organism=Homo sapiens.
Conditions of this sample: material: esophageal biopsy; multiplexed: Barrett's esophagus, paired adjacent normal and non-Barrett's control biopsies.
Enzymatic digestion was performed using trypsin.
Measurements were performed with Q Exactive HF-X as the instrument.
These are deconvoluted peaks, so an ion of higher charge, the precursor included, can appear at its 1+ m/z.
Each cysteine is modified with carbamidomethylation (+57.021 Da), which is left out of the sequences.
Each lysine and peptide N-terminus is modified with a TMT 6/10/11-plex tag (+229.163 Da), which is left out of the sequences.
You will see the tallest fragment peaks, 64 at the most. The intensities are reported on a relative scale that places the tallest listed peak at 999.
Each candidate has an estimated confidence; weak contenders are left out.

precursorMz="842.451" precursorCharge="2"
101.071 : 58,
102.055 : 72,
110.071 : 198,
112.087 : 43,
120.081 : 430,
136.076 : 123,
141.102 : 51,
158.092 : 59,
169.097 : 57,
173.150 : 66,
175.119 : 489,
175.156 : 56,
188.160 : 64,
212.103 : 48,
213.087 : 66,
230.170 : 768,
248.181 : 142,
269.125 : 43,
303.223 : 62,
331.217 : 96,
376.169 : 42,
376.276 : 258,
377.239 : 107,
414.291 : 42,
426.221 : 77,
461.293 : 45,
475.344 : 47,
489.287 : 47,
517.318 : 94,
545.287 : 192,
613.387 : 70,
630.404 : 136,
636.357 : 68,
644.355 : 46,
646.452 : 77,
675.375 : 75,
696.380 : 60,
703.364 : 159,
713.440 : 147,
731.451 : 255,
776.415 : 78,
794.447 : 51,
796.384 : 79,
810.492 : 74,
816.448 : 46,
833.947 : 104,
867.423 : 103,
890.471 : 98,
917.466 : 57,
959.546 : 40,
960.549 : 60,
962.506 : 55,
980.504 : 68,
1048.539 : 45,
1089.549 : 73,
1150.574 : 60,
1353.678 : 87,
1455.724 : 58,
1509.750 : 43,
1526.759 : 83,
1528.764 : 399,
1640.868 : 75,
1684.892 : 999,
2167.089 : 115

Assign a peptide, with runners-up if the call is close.
TGTFCALSTVLER (near certain)

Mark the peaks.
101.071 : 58 [n/a],
102.055 : 72 [immonium E],
110.071 : 198 [n/a],
112.087 : 43 [immonium R-NH3],
120.081 : 430 [immonium F],
136.076 : 123 [n/a],
141.102 : 51 [n/a],
158.092 : 59 [y1-NH3],
169.097 : 57 [n/a],
173.150 : 66 [n/a],
175.119 : 489 [y1],
175.156 : 56 [n/a],
188.160 : 64 [n/a],
212.103 : 48 [n/a],
213.087 : 66 [n/a],
230.170 : 768 [cleaved tag],
248.181 : 142 [n/a],
269.125 : 43 [n/a],
303.223 : 62 [a1],
331.217 : 96 [b1],
376.169 : 42 [n/a],
376.276 : 258 [n/a],
377.239 : 107 [n/a],
414.291 : 42 [n/a],
426.221 : 77 [n/a],
461.293 : 45 [a3],
475.344 : 47 [n/a],
489.287 : 47 [b3],
517.318 : 94 [n/a],
545.287 : 192 [n/a],
613.387 : 70 [n/a],
630.404 : 136 [n/a],
636.357 : 68 [b4],
644.355 : 46 [n/a],
646.452 : 77 [n/a],
675.375 : 75 [n/a],
696.380 : 60 [n/a],
703.364 : 159 [n/a],
713.440 : 147 [n/a],
731.451 : 255 [n/a],
776.415 : 78 [n/a],
794.447 : 51 [n/a],
796.384 : 79 [b5],
810.492 : 74 [n/a],
816.448 : 46 [n/a],
833.947 : 104 [prec-NH3(2+)],
867.423 : 103 [b6],
890.471 : 98 [n/a],
917.466 : 57 [n/a],
959.546 : 40 [n/a],
960.549 : 60 [n/a],
962.506 : 55 [b7-H2O],
980.504 : 68 [b7],
1048.539 : 45 [y9],
1089.549 : 73 [n/a],
1150.574 : 60 [b9-H2O],
1353.678 : 87 [y12],
1455.724 : 58 [n/a],
1509.750 : 43 [n/a],
1526.759 : 83 [n/a],
1528.764 : 399 [n/a],
1640.868 : 75 [n/a],
1684.892 : 999 [n/a],
2167.089 : 115 [n/a]

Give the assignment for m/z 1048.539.
mz=1048.539; ion=y9; description=the last 9 residues (CALSTVLER), charge 1+